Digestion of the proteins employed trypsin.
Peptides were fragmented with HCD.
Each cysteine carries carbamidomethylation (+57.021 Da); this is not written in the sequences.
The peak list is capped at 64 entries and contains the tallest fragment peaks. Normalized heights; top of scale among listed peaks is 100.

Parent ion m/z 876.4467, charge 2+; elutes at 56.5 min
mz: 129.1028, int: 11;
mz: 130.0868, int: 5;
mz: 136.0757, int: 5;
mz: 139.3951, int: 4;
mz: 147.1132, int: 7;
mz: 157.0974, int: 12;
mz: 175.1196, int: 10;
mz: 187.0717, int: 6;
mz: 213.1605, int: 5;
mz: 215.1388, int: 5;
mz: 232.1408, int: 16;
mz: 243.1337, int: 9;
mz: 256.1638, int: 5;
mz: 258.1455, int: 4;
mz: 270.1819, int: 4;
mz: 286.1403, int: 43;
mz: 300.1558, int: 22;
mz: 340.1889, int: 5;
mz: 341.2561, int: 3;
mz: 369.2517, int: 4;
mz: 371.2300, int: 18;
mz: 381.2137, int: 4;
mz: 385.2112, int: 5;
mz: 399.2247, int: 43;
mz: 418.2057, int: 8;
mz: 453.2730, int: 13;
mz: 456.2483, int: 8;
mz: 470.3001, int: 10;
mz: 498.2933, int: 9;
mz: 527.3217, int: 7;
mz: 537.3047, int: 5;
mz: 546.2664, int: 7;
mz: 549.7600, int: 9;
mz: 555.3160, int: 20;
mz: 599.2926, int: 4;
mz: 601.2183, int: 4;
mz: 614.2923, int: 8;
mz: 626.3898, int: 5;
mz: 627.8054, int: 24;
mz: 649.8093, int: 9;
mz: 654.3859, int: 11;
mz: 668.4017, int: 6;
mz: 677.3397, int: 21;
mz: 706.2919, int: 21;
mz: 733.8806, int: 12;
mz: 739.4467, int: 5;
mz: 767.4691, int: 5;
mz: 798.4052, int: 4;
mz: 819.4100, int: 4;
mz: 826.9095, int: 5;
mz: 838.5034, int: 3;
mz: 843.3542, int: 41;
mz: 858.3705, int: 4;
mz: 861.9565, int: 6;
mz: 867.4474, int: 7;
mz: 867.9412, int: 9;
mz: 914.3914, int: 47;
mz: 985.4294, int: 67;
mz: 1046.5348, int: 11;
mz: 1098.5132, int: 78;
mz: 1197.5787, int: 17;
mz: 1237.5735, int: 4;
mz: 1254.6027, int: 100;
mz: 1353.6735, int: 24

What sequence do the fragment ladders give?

In neutral form, the 2+ precursor at m/z 876.4467 has a mass of 1750.879 Da.

y ladder, read from the C-terminal end, beginning with water plus a proton (19.018):
y1 175.1196: +156.1018 = R
y2 232.1408: +57.0212 = G
y ion 418.2057: +186.0649 = a mass that would fit W, or A + D, or E + G
y ion 546.2664: +128.0607 = Q
y ion 706.2919: +160.0255 = C(+57.02)
y ion 843.3542: +137.0623 = H
y ion 914.3914: +71.0372 = A
y ion 985.4294: +71.0380 = A
y ion 1098.5132: +113.0838 = L/I
y ion 1197.5787: +99.0655 = V
y ion 1254.6027: +57.0240 = G
y ion 1353.6735: +99.0708 = V
From the last y ion to the intact peptide (MH+): 398.21 = an open gap

b ladder, read from the N-terminal end, beginning with a proton (1.007):
b ion 157.0974: +156.0901 = a mass that would fit R, or G + V
b ion 286.1403: +129.0429 = E
b ion 399.2247: +113.0844 = L/I
b ion 498.2933: +99.0686 = V
b ion 555.3160: +57.0227 = G
b ion 654.3859: +99.0699 = V
b ion 767.4691: +113.0832 = L/I
b ion 838.5034: +71.0343 = A

Putting the steps together: (156.0901 Da)ELVGVLAAHCQ(186.0649 Da)GR. This is not a full sequence. L stands for leucine or isoleucine, which have the same mass.

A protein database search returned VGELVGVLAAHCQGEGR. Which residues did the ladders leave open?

The gap of 156.0901 is VG, calculated 156.090.
The gap of 186.0649 is GE, calculated 186.064.
Whole peptide: calculated 1750.878 Da, measured 1750.879.

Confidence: 0.99
Peak labels:
ion	m/z
y1 +R	175.1196
y2 +G	232.1408
y4 +GE	418.2057
y5 +Q	546.2664
y6 +C	706.2919
y7 +H	843.3542
y8 +A	914.3914
y9 +A	985.4294
y10 +L	1098.5132
y10^2	549.7600
y11 +V	1197.5787
y11^2	599.2926
y12 +G	1254.6027
y12^2	627.8054
y13 +V	1353.6735
y13^2	677.3397
y14^2 +L	733.8806
y15^2 +E	798.4052
y16^2 +G	826.9095
b2 +VG	157.0974
b3 +E	286.1403
b4 +L	399.2247
b5 +V	498.2933
b6 +G	555.3160
b7 +V	654.3859
b8 +L	767.4691
b9 +A	838.5034
y12-17	1237.5735
b4-18	381.2137
b6-18	537.3047
a2	129.1028
a3	258.1455
a4	371.2300
a5	470.3001
a6	527.3217
a7	626.3898
p-18^2	867.4474
p-17^2	867.9412
internal GE	187.0717
internal LV	213.1605
internal EL-28	215.1388
internal EL	243.1337
internal VGV	256.1638
internal LVG	270.1819
internal GEL	300.1558
internal LVGV	369.2517